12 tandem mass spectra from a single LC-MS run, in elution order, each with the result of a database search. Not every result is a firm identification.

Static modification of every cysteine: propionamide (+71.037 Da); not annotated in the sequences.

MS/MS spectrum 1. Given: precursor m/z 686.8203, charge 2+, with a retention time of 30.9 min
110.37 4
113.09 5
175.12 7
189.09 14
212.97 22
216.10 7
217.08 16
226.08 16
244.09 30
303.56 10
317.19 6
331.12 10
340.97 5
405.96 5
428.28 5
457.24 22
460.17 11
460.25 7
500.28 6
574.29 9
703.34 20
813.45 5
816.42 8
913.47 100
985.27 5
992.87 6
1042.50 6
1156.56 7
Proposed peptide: SENEPIENE(+14.02)AAR
Estimated confidence: probable, 90%
Other contenders: n/a
Monoisotopic mass: 1371.6266 Da
Peak annotations: {"175.12": "y(1)", "189.09": "a(2)", "216.10": "internal-EN-CO", "217.08": "b(2)", "226.08": "internal-EN-H2O", "244.09": "internal-EN", "317.19": "y(3)", "331.12": "b(3)", "457.24": "y(8)(2+)", "460.17": "b(4)", "460.25": "y(4)", "574.29": "y(5)", "703.34": "y(6)", "816.42": "y(7)", "913.47": "y(8)", "1042.50": "y(9)", "1156.56": "y(10)"}

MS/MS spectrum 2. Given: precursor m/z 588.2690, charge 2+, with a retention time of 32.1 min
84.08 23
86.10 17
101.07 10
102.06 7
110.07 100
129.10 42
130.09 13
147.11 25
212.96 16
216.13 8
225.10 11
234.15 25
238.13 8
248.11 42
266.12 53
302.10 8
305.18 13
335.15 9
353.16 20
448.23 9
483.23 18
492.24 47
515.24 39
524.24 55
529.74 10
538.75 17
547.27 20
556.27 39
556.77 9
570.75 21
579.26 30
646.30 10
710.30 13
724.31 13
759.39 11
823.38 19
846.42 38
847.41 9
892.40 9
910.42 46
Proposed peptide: GAHSLEEM(+15.99)ASK
Estimated confidence: confident, 99%
Other contenders: n/a
Monoisotopic mass: 1174.5288 Da | From protein: 6-phosphogluconate dehydrogenase, decarboxylating (PGD, A0A3S5ZPM3) | Species: Bos taurus | Cleavage: one end was not made by the enzyme
Peak annotations: {"84.08": "Imm-K-NH3", "86.10": "Imm-L/I", "101.07": "a(2)", "102.06": "Imm-E", "110.07": "Imm-H", "129.10": "y(1)-H2O", "130.09": "y(1)-NH3", "147.11": "y(1)", "216.13": "y(2)-H2O", "225.10": "internal-HS", "234.15": "y(2)", "238.13": "a(3)", "248.11": "b(3)-H2O", "266.12": "b(3)", "305.18": "y(3)", "335.15": "b(4)-H2O", "353.16": "b(4)", "448.23": "b(5)-H2O", "492.24": "y(9)-CH4SO(2+)", "515.24": "y(9)-H2O(2+)", "524.24": "y(9)(2+)", "556.27": "precursor-CH4SO(2+)", "579.26": "precursor-H2O(2+)", "646.30": "y(6)-CH4SO", "710.30": "y(6)", "724.31": "b(7)", "759.39": "y(7)-CH4SO", "823.38": "y(7)", "846.42": "y(8)-CH4SO", "892.40": "y(8)-H2O", "910.42": "y(8)"}

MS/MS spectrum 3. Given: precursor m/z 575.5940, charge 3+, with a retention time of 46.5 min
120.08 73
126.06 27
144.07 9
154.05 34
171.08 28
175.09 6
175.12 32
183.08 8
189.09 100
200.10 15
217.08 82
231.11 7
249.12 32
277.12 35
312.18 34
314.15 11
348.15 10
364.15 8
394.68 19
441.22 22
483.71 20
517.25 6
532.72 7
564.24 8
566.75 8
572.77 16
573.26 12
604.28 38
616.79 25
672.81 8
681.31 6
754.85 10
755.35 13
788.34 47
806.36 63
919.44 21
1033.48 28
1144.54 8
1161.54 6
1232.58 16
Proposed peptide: SEFEAQNIW(+15.99)YEHR
Estimated confidence: probable, 90%
Other contenders: n/a
Monoisotopic mass: 1723.7590 Da | From protein: Isocitrate dehydrogenase [NADP] cytoplasmic (IDH1, Q9XSG3) | Species: Bos taurus
Peak annotations: {"120.08": "Imm-F", "175.12": "y(1)", "189.09": "a(2)", "200.10": "internal-AQ", "217.08": "b(2)", "249.12": "internal-EF-CO", "277.12": "internal-EF", "312.18": "y(2)", "314.15": "internal-AQN", "348.15": "internal-FEA", "364.15": "b(3)", "394.68": "y(5)-H2O(2+)", "441.22": "y(3)", "517.25": "y(7)(2+)", "604.28": "y(4)", "616.79": "y(9)(2+)", "672.81": "y(10)-NH3(2+)", "681.31": "y(10)(2+)", "754.85": "y(11)(2+)", "755.35": "y(11)(2+) M+1", "788.34": "y(5)-H2O", "806.36": "y(5)", "919.44": "y(6)", "1033.48": "y(7)", "1161.54": "y(8)", "1232.58": "y(9)"}

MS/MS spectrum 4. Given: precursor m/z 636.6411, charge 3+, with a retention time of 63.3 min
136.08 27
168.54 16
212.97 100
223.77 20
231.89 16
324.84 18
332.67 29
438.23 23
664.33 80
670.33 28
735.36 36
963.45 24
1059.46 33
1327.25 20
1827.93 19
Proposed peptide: GHNTFLMEEIAPEYQK picked at isotope +1
Estimated confidence: probable, 90%
Other contenders: n/a
Monoisotopic mass: 1905.8931 Da | From protein: TRIM (TRIM5, Q27U16) | Species: Bos taurus
Peak annotations: {"136.08": "Imm-Y", "332.67": "y(5)(2+)", "438.23": "y(3)", "664.33": "y(5)", "670.33": "b(6)", "735.36": "y(6)", "1059.46": "b(9)"}

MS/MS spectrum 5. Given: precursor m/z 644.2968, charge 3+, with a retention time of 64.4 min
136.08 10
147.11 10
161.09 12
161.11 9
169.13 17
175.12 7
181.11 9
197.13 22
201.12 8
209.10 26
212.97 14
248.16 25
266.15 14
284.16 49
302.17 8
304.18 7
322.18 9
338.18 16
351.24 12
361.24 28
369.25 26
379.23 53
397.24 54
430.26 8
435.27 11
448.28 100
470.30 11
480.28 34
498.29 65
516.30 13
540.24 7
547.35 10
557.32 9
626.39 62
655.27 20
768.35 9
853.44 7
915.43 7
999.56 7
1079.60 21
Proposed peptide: LGSSQALNEDFLDSDYR picked at isotope +1
Estimated confidence: possible, 60%
Other contenders: LGSSQALN(+0.98)EDFLDSDYR [unlikely, 25%]
From protein: ENDOD1 protein (ENDOD1, A7YY77) | Species: Bos taurus
Peak annotations (first sequence): {"136.08": "Imm-Y", "175.12": "y(1)", "338.18": "y(2)", "540.24": "y(4)", "655.27": "y(5)", "768.35": "y(6)", "915.43": "y(7)"}

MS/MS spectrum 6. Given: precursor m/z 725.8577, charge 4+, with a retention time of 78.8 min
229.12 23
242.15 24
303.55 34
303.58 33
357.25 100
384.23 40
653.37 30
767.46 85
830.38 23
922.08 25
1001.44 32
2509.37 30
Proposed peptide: INWHYADTITQSNDSSAIDPEAIPIK picked at isotope +1
Estimated confidence: possible, 60%
Other contenders: n/a
Peak annotations: {"229.12": "internal-ID", "357.25": "y(3)", "384.23": "y(7)(2+)", "767.46": "y(7)", "830.38": "b(14)(2+)", "1001.44": "b(8)"}

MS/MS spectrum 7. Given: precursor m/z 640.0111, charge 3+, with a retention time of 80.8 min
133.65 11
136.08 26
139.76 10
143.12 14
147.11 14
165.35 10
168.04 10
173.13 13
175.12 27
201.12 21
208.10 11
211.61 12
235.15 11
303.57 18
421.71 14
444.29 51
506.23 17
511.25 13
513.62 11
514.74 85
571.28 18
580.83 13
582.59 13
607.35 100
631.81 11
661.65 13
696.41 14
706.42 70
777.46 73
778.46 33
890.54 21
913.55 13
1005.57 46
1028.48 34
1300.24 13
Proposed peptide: M(+15.99)GGQKPNLADLAVYGVLR
Estimated confidence: probable, 90%
Other contenders: n/a
Monoisotopic mass: 1917.0142 Da | From protein: Prostaglandin E synthase 2 (PTGES2, Q66LN0) | Species: Bos taurus | Cleavage: one end was not made by the enzyme
Peak annotations: {"136.08": "Imm-Y", "175.12": "y(1)", "421.71": "b(8)(2+)", "444.29": "y(4)", "506.23": "b(10)-NH3(2+)", "511.25": "internal-PNLAD", "514.74": "b(10)(2+)", "571.28": "b(11)(2+)", "607.35": "y(5)", "706.42": "y(6)", "777.46": "y(7)", "890.54": "y(8)", "1005.57": "y(9)", "1028.48": "b(10)"}

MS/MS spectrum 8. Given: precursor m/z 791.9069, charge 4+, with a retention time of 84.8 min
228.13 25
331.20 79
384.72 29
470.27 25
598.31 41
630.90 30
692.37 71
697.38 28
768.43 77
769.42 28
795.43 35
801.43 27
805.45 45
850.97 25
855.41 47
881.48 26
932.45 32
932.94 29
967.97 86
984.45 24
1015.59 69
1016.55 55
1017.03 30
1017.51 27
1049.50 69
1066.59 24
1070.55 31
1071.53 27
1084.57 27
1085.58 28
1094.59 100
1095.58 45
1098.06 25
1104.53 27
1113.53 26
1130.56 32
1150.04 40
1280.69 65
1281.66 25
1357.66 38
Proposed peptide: QDLIQVAVAQYADTVRPEFYFNTYPSK picked at isotope +1
Estimated confidence: probable, 90%
Other contenders: n/a
Monoisotopic mass: 3162.5662 Da | From protein: Collagen alpha-3(VI) chain (COL6A3, E1BB91) | Species: Bos taurus
Peak annotations: {"331.20": "y(3)", "470.27": "b(4)", "598.31": "b(5)", "697.38": "b(6)", "768.43": "b(7)", "932.45": "y(15)(2+)", "967.97": "y(16)(2+)", "1049.50": "y(17)(2+)", "1066.59": "b(10)", "1104.53": "y(18)-H2O(2+)", "1113.53": "y(18)(2+)"}

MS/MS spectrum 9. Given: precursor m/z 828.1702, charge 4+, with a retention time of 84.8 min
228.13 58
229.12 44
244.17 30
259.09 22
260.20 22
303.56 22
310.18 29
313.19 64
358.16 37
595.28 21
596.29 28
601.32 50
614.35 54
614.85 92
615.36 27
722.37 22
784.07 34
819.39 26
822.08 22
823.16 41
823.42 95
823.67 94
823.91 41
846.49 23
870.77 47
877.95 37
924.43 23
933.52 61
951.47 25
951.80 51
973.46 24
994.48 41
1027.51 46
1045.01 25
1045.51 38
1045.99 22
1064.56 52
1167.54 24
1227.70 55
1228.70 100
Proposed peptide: QVVEEIFNPERPDPVDIEHMSSGLTDLLK picked at isotope +2
Estimated confidence: probable, 85%
Other contenders: n/a
Monoisotopic mass: 3306.6442 Da | From protein: Sec1 family domain containing 2 (SCFD2, A0AAA9SE28) | Species: Bos taurus
Peak annotations: {"228.13": "b(2)", "229.12": "internal-VE", "259.09": "internal-EE", "260.20": "y(2)", "310.18": "b(3)-NH3", "358.16": "internal-VEE", "595.28": "internal-PERPD", "596.29": "internal-PERPD M+1", "601.32": "y(11)(2+)", "722.37": "y(13)(2+)", "823.16": "precursor-H2O(4+)", "823.42": "precursor-NH3(4+)", "823.67": "precursor-NH3(4+) M+1", "846.49": "y(8)", "870.77": "y(23)(3+)", "877.95": "y(16)(2+)", "924.43": "b(16)-NH3(2+)", "933.52": "y(9)", "951.47": "y(25)(3+)", "951.80": "y(25)(3+) M+1", "994.48": "y(26)(3+)", "1027.51": "y(27)(3+)", "1045.01": "b(18)-H2O(2+)", "1045.51": "b(18)-NH3(2+)", "1064.56": "y(10)"}

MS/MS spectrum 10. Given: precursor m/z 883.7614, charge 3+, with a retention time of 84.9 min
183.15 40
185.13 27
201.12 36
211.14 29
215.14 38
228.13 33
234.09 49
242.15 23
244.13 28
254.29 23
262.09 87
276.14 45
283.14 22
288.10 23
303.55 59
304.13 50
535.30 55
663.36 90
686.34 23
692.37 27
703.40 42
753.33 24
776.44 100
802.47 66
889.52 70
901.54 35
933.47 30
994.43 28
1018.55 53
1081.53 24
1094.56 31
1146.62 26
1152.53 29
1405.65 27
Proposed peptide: SCFQPLFQFADM(+15.99)QEIIQNFVR picked at isotope +1
Estimated confidence: probable, 90%
Other contenders: n/a
Monoisotopic mass: 2647.2563 Da | From protein: Protein NDRG2 (NDRG2, Q3ZBA8) | Species: Bos taurus
Peak annotations: {"183.15": "internal-PL-CO", "211.14": "internal-PL", "234.09": "a(2)", "242.15": "internal-IQ", "262.09": "b(2)", "276.14": "internal-FQ", "535.30": "y(4)", "663.36": "y(5)", "776.44": "y(6)", "889.52": "y(7)", "1018.55": "y(8)", "1146.62": "y(9)", "1152.53": "b(9)-NH3"}

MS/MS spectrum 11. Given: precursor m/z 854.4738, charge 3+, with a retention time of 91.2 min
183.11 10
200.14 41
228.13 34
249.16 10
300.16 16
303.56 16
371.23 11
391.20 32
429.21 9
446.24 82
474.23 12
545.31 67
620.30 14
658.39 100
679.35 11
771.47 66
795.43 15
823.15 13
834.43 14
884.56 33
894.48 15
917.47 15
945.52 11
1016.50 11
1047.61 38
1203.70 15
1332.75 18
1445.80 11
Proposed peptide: NLYTQPVEAVLEGVYLLIVPSSR picked at isotope +1
Estimated confidence: confident, 99%
Other contenders: n/a
Monoisotopic mass: 2559.3948 Da | From protein: Vacuolar protein sorting 13 homolog A (VPS13A, F1MM35) | Species: Bos taurus
Peak annotations: {"200.14": "a(2)", "228.13": "b(2)", "391.20": "b(3)", "429.21": "y(4)-NH3", "446.24": "y(4)", "474.23": "b(4)-H2O", "545.31": "y(5)", "620.30": "b(5)", "658.39": "y(6)", "771.47": "y(7)", "884.56": "y(8)", "1016.50": "b(9)", "1047.61": "y(9)", "1203.70": "y(11)", "1332.75": "y(12)"}

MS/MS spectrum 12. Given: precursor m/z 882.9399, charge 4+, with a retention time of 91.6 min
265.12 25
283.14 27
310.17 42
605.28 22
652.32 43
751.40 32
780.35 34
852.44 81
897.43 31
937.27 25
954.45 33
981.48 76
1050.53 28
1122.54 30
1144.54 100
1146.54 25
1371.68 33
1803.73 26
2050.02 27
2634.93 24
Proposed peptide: YFTESGLVGLLEQAAELFSTGGLYETVNEVYK picked at isotope +1
Estimated confidence: likely, 75%
Other contenders: YFTESGLVGLLEQ(+0.98)AAELFSTGGLYETVNEVYK [unlikely, 10%]
From protein: Dedicator of cytokinesis 8 (DOCK8, E1BNA6) | Species: Bos taurus
Peak annotations (first sequence): {"283.14": "a(2)", "310.17": "y(2)", "652.32": "y(5)", "751.40": "y(6)", "780.35": "b(7)-H2O", "852.44": "y(7)", "897.43": "b(8)", "954.45": "b(9)", "981.48": "y(8)", "1144.54": "y(9)", "1371.68": "y(12)"}

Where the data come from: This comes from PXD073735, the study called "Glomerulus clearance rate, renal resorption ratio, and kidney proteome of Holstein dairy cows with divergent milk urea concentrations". The analysed material came from Bos taurus. Recorded for this sample: strain: German Holstein; material: kidney cortex and medulla; medium: total mixed ration, 15% crude protein. Enzyme: trypsin. Instrument for these spectra: Q Exactive HF.